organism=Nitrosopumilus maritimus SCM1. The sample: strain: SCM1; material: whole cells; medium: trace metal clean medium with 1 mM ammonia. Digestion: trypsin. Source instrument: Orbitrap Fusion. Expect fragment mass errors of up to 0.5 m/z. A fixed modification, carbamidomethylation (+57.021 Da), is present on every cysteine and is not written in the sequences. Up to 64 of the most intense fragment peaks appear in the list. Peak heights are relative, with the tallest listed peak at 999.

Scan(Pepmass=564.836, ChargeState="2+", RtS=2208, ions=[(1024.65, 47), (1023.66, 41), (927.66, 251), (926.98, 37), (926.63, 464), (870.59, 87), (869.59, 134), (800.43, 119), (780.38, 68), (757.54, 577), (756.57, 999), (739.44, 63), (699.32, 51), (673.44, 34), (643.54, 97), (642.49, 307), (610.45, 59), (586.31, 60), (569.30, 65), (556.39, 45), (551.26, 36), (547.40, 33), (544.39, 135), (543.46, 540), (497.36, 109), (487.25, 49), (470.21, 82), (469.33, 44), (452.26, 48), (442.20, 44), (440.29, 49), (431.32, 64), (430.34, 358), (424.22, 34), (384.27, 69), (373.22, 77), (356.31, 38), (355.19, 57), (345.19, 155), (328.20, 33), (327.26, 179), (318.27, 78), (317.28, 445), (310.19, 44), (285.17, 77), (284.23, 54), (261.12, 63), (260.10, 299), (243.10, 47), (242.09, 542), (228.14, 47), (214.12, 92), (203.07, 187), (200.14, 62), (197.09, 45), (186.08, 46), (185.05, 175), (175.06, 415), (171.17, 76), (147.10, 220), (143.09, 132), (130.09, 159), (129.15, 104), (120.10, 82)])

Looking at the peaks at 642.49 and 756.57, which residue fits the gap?
The step is 114.08; asparagine (N) has residue mass 114.04 and matches it.

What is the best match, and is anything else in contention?
DSGLNVIIGLK
How sure: 0.99

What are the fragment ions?
ion	m/z
y1	147.10
y3	317.28
y4	430.34
y5	543.46
y6	642.49
y7	756.57
y8	869.59
y9	926.63
b2	203.07
b3	260.10
b4	373.22
b5	487.25
b6	586.31
b7	699.32
y1-H2O	129.15
y1-NH3	130.09
y7-NH3	739.44
b2-H2O	185.05
b3-H2O	242.09
b4-H2O	355.19
b5-H2O	469.33
b5-NH3	470.21
b6-NH3	569.30
a2	175.06
a4	345.19
y4 M+1	431.32
y5 M+1	544.39
y6 M+1	643.54
y7 M+1	757.54
y8 M+1	870.59

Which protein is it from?
Ketol-acid reductoisomerase (NADP(+)) (ilvC, A9A2E4), residues 38 to 48.

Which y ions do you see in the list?
y1, y3, y4, y5, y6, y7, y8 and y9.

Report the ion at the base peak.
m/z: 756.57 | Ion: y7 | Description: the last 7 residues (NVIIGLK), charge 1+

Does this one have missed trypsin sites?
Zero.